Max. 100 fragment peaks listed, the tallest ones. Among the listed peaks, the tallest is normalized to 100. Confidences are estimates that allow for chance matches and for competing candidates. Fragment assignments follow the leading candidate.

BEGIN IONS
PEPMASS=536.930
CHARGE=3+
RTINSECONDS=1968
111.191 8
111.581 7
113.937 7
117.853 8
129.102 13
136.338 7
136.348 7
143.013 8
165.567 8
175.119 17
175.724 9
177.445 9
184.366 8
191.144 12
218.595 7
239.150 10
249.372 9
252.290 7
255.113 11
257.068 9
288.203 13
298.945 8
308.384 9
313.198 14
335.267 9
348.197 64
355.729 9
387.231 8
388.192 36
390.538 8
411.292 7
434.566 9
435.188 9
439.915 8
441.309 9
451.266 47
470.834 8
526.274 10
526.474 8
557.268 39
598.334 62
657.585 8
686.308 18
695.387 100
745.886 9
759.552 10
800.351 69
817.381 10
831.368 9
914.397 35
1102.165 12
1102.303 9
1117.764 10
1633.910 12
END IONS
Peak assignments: 129.102 = a1; 175.119 = y1; 288.203 = y2; 313.198 = b2; 348.197 = y5++; 451.266 = y3; 557.268 = b4; 598.334 = y4; 686.308 = b5; 695.387 = y5; 800.351 = b6; 914.397 = b7
Ranked matches:
1) (cam)-VREDENNPFYLR, probability 65%

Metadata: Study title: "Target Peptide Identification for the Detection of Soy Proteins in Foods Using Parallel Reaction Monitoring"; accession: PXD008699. The sample under study is from Glycine max. Sample details: material: seed (soy ingredient); extract: Tris-HCl urea DTT PVPP buffer, tryptic digest. The proteins underwent trypsin digestion. Spectra from Q Exactive, fragmentation method HCD.